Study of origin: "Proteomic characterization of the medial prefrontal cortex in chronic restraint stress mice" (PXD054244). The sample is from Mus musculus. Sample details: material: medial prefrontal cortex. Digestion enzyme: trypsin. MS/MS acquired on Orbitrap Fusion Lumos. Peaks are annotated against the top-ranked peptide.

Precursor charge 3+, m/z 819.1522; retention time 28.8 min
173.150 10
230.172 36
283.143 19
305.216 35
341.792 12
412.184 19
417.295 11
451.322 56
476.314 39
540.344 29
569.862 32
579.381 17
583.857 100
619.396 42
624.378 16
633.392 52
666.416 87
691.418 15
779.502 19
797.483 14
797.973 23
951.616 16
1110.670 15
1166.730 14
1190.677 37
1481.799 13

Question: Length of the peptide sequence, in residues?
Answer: A total of 14 residues.

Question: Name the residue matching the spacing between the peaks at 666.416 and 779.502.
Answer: They sit 113.086 apart, and that matches leucine or isoleucine (L/I) (residue mass 113.084).

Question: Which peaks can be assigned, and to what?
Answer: 583.857 is b5(2+); 666.416 is y3; 451.322 is y1; 633.392 is b6(2+); 476.314 is b3(2+); 1190.677 is y8; 305.216 is tag ion; 540.344 is b4(2+); 779.502 is y4; 283.143 is int(PAN); 412.184 is int(PANE); 579.381 is y2; 951.616 is b3

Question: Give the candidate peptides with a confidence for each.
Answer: [+304.2071]-K[+304.2071]VDQSVPANEISQK[+304.2071], almost certain

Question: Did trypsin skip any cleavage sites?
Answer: Yes: after K1 (1 in all).